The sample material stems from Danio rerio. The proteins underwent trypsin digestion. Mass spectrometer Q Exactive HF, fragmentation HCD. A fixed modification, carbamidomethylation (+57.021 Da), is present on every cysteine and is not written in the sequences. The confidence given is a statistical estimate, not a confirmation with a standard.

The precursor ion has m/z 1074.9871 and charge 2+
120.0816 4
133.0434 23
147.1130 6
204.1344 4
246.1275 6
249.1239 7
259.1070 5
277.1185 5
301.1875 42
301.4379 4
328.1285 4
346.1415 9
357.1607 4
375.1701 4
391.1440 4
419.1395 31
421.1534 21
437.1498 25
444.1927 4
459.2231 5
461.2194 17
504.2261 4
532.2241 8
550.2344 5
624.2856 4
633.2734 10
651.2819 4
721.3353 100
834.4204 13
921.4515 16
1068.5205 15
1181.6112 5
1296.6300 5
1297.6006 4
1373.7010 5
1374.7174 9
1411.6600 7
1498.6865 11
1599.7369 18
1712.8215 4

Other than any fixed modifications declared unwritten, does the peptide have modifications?
Negative.

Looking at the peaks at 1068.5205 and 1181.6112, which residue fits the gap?
Delta = 113.0907; match: leucine or isoleucine (L/I) (residue mass 113.0841).

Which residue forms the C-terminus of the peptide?
Residue: lysine (K).

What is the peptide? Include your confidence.
EFCITSDDLFSLPYCPGK
Confidence: 99%
Lower-ranked matches: nothing close

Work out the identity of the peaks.
120.08 [immonium F], 133.04 [immonium C(cam)], 147.11 [y1], 204.13 [y2], 249.12 [a2], 259.11 [b2-H2O], 277.12 [b2], 301.19 [y3], 357.16 [int. CIT-H2O], 375.17 [int. CIT], 419.14 [b3-H2O], 421.15 [int. PYC], 437.15 [b3], 444.19 [y4-NH3], 461.22 [y4], 532.22 [b4-H2O], 550.23 [b4], 624.29 [y5], 633.27 [b5-H2O], 651.28 [b5], 721.34 [y6], 834.42 [y7], 921.45 [y8], 1068.52 [y9], 1181.61 [y10], 1296.63 [y11], 1411.66 [y12], 1498.69 [y13], 1599.74 [y14], 1712.82 [y15]

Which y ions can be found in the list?
y1, y2, y3, y4, y5, y6, y7, y8, y9, y10, y11, y12, y13, y14 and y15.

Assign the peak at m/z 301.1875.
m/z 301.1875 corresponds to y3, i.e. the last 3 residues (PGK), charge 1+.

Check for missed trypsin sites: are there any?
Zero missed sites.